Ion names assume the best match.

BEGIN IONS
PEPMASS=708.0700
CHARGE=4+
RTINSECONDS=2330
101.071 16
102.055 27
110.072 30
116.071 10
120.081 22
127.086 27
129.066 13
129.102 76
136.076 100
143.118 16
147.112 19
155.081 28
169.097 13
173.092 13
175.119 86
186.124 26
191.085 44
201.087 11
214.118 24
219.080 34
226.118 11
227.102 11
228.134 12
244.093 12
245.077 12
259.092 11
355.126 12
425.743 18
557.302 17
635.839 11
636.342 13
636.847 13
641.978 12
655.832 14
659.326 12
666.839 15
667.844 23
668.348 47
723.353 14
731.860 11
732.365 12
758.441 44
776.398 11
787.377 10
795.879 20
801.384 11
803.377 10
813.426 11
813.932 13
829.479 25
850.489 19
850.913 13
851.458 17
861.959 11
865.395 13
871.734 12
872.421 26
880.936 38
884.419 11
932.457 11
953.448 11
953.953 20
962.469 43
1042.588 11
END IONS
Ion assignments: 175.119 = y1+; 776.398 = y6+; 666.839 = y11++; 795.879 = y13++; 880.936 = y15++; 962.469 = y16++; 641.978 = y16+++; 219.080 = b2+; 787.377 = y13-NH3++; 872.421 = y15-NH3++; 953.448 = y16-H2O++; 953.953 = y16-NH3++; 155.081 = b2-CH4SO+; 191.085 = a2+; 101.071 = imm(Q); 102.055 = imm(E); 136.076 = imm(Y)
Call: M[+15.9949]ATDEENVYGLEENAQSRQESTRR - 90%
Modified residues: oxidation on M1
Calculated mass: 2828.2631 Da
Mass error: -4.3 ppm
Protein: GTPase IMAP family member 1 (GIMAP1, Q8WWP7)
Taxon: Homo sapiens
Observed mass: 2828.251 Da

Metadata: Species: Homo sapiens. The sample: material: peripheral blood mononuclear cells; treatment: untreated control; extract: cytoplasmic proteins; method: LC-MS/MS, Q Exactive. Digestion was done with trypsin. Frag. method: HCD.